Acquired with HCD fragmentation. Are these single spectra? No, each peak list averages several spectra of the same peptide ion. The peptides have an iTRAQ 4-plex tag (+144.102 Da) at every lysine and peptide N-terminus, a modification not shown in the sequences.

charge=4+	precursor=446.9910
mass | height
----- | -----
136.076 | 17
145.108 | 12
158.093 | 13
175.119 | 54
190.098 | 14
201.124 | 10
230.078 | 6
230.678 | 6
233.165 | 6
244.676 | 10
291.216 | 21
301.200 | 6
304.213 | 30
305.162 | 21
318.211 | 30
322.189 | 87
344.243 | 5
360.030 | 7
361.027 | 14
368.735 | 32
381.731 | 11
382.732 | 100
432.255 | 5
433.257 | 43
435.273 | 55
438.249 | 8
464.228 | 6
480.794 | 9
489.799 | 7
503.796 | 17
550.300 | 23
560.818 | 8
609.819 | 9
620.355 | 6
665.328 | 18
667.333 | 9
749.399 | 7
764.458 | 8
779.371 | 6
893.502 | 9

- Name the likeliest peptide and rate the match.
  AKFEELNDDLFR (99%)

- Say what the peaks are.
  b4++: 382.732
y2: 322.189
y3: 435.273
y1: 175.119
b3++: 318.211
y4: 550.300
y2-NH3: 305.162
y5: 665.328
b6++: 503.796
y1-NH3: 158.093
whole tag: 145.108
b2++: 244.676
b8-NH3++: 609.819
b9-NH3++: 667.333
b5: 893.502
b5-H2O++: 438.249
b4: 764.458
b7++: 560.818
y6: 779.371
internal-ND: 230.078

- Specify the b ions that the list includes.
  b2, b3, b4, b5, b6 and b7.

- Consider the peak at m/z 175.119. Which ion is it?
  For m/z 175.119, the assignment is y1: the last residue (R), charge 1+.